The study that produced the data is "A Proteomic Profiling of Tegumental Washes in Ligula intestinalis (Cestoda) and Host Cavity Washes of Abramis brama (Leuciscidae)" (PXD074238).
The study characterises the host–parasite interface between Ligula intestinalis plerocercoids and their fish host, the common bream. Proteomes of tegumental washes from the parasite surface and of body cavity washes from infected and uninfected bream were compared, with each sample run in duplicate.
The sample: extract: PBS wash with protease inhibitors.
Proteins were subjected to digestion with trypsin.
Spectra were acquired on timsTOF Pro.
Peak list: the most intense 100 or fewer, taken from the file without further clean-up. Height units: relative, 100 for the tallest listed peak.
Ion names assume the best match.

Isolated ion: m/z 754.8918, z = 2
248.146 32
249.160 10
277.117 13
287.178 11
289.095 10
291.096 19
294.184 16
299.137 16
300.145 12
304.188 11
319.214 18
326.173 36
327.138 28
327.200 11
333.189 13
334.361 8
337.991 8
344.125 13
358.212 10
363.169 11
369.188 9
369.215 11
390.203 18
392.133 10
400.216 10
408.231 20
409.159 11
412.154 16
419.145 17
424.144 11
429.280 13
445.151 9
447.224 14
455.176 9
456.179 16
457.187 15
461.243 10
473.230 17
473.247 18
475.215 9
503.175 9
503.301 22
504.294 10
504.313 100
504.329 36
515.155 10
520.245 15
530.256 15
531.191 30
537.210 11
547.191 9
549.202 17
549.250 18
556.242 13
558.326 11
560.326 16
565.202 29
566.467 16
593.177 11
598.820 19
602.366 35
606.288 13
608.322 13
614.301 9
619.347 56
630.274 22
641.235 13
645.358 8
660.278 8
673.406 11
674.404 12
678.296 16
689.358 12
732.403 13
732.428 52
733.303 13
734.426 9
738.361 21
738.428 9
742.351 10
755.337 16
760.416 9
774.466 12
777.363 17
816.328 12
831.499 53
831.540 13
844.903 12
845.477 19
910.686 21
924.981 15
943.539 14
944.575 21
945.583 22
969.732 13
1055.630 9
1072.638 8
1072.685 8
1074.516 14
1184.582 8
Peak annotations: 294.184 y2 +FK, 504.313 y4 +PI, 619.347 y5 +D, 732.428 y6 +L, 831.499 y7 +V, 944.575 y8 +L, 1072.638 y9 +Q, 277.117 b2 +(+27.99)-TF, 565.202 b4 +C(+57.02)Q, 678.296 b5 +L, 777.363 b6 +V, 358.212 y6-NH3++, 1055.630 y9-NH3, 608.322 y10-NH3++, 419.145 b3-H2O, 547.191 b4-H2O, 660.278 b5-H2O, 409.159 a3, 537.210 a4, 326.173 int(LDP), 549.250 int(FC(+57.02)QL), 945.583 y8 13C
Peptide call: (+27.99)-TFC(+57.02)QLVLDPIFK
Chance of being right: 70%
Also possible: T(+27.99)FC(+57.02)QLVLDPIFK (15%)
Too few site-determining ions to place the modification firmly.
Neutral mass: 1507.769 Da